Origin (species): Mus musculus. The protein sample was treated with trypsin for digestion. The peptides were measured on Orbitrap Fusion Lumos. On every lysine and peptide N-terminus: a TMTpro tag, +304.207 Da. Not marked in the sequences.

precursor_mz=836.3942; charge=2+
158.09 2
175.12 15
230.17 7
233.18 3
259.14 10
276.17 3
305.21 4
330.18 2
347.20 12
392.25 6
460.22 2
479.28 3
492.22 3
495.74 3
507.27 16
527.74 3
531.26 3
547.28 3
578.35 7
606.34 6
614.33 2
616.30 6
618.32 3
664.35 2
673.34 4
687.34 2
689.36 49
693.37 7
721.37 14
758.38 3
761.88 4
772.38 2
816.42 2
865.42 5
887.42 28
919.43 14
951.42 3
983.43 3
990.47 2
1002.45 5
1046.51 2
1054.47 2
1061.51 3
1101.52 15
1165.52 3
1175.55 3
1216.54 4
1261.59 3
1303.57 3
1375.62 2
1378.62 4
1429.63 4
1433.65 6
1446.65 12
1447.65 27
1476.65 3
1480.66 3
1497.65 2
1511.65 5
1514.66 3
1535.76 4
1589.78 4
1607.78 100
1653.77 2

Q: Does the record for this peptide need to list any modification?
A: Yes, oxidation on M5.

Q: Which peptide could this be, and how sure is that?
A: SDVDM[+15.9949]DAAAEATR (very strong)

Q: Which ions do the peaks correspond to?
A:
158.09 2 y1-NH3
175.12 15 y1
230.17 7 ?
233.18 3 ?
259.14 10 y2-NH3
276.17 3 y2
305.21 4 whole tag
330.18 2 y3-NH3
347.20 12 y3
392.25 6 b1
460.22 2 ?
479.28 3 a2
492.22 3 ?
495.74 3 ?
507.27 16 b2
527.74 3 ?
531.26 3 ?
547.28 3 y5
578.35 7 a3
606.34 6 b3
614.33 2 ?
616.30 6 ?
618.32 3 y6
664.35 2 ?
673.34 4 ?
687.34 2 ?
689.36 49 y7
693.37 7 a4
721.37 14 b4
758.38 3 ?
761.88 4 ?
772.38 2 ?
816.42 2 ?
865.42 5 ?
887.42 28 y9-CH4SO
919.43 14 b6-CH4SO
951.42 3 y9
983.43 3 b6
990.47 2 b7-CH4SO
1002.45 5 y10-CH4SO
1046.51 2 ?
1054.47 2 b7
1061.51 3 b8-CH4SO
1101.52 15 y11-CH4SO
1165.52 3 y11
1175.55 3 ?
1216.54 4 y12-CH4SO
1261.59 3 b10-CH4SO
1303.57 3 ?
1375.62 2 ?
1378.62 4 b11-H2O
1429.63 4 ?
1433.65 6 ?
1446.65 12 ?
1447.65 27 ?
1476.65 3 ?
1480.66 3 ?
1497.65 2 ?
1511.65 5 ?
1514.66 3 ?
1535.76 4 ?
1589.78 4 ?
1607.78 100 ?
1653.77 2 ?